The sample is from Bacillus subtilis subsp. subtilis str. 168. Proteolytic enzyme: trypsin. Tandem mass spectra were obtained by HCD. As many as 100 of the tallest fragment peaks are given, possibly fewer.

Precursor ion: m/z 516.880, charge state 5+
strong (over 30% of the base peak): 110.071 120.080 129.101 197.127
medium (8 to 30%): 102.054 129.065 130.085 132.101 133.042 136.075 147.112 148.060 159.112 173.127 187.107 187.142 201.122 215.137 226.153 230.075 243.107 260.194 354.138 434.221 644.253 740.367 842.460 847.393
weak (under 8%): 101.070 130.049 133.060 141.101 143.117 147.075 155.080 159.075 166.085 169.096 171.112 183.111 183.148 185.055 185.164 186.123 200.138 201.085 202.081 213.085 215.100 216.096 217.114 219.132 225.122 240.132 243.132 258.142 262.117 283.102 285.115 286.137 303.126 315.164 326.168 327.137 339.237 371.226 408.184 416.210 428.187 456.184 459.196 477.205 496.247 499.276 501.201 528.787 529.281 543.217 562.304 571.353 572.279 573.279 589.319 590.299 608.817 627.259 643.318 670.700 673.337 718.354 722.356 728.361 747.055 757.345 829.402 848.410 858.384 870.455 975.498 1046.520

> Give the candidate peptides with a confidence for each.
ELVDNTPKPLKEGIAKEEAEELK (confidence 0.99)

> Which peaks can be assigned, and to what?
102.054 a1
129.101 y1-H2O
130.085 y1-NH3
147.112 y1
215.137 a2
225.122 b2-H2O
243.132 b2
260.194 y2
371.226 y3-H2O
572.279 y5-NH3
589.319 y5
608.817 y11^2
670.700 y18^3
673.337 y12^2
718.354 y6
747.055 y20^3
829.402 y7-H2O
842.460 y15^2
847.393 y7
975.498 y8
1046.520 y9

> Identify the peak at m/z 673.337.
m/z 673.337 is due to y12^2, that is, the last 12 residues (EGIAKEEAEELK), charge 2+.

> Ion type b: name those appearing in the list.
b2.

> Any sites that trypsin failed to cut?
Missed cleavage count: 2; located after K11 and K16.

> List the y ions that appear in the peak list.
y1, y2, y5, y6, y7, y8, y9, y11, y12, y15, y18 and y20.